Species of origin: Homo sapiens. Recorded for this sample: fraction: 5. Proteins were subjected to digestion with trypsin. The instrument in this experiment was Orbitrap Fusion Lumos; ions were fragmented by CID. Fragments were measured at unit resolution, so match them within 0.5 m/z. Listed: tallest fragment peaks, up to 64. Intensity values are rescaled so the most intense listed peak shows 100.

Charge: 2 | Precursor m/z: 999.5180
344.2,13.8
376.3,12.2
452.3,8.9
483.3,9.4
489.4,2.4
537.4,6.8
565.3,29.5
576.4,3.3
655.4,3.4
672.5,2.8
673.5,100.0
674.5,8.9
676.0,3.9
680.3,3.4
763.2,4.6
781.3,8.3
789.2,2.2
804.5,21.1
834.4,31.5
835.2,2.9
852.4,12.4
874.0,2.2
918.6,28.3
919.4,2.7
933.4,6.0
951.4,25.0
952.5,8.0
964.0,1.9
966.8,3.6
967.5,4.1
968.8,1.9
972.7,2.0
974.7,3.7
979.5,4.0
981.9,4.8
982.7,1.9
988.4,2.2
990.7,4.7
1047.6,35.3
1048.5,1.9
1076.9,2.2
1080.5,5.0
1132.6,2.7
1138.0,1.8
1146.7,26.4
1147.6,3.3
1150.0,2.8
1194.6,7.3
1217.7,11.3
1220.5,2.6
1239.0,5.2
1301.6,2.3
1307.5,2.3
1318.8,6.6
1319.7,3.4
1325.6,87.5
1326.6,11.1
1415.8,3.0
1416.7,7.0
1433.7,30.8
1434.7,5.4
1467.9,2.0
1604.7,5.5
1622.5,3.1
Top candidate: [+229.1629]-AC[+47.9847]LDTAVENMPSLK[+229.1629] (highly likely)
Mods: a TMT 6/10/11-plex tag on the N-terminus, trioxidation on C2 and a TMT 6/10/11-plex tag on K14 | Calculated mass: 1997.0215 Da | Mass error: -0.0 ppm | Share of listed intensity explained: 85% | Bond coverage: 12 of 13 | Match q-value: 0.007 | Order not fixed by the main ion series: A1-C2
Peak labels:
673.5	y4
1325.6	b10
1047.6	y7
834.4	b6-H2O
1433.7	y11
565.3	b3
918.6	y6
1146.7	y8
951.4	b7
804.5	y5
852.4	b6
376.3	y1
1217.7	y9
1326.6	b10 isotope
452.3	b2
674.5	y4 isotope
781.3	b5
952.5	b7 isotope
1194.6	b9
1416.7	y11-NH3
537.4	a3
1318.8	y10
1604.7	b13-H2O
1434.7	y11 isotope
1080.5	b8
763.2	b5-H2O
1319.7	y10 isotope
655.4	y4-H2O
680.3	b4
1147.6	y8 isotope
576.4	y3
1415.8	y11-H2O
835.2	b6-H2O isotope
919.4	y6 isotope
489.4	y2
1048.5	y7 isotope